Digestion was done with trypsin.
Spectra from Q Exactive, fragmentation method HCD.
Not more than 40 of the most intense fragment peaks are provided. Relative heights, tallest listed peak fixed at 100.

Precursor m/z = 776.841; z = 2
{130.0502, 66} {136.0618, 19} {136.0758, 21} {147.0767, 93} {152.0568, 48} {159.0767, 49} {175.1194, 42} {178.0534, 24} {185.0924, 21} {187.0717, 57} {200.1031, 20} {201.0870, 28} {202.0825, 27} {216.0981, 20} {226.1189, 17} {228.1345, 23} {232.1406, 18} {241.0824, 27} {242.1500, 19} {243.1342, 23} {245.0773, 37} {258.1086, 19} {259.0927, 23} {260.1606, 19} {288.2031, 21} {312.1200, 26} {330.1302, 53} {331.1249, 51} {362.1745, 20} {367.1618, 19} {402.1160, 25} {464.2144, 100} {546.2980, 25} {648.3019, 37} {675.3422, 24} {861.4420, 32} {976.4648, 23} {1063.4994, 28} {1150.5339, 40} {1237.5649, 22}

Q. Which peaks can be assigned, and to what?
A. 187.07 = b2 | 159.08 = a2 | 175.12 = y1 | 1150.53 = y11 | 861.44 = y8 | 1063.50 = y10 | 546.30 = y5 | 675.34 = y6 | 976.46 = y9 | 1237.56 = y12 | 232.14 = y2

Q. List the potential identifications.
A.
1) DAESSSDSVESQVGR (prob. 99%)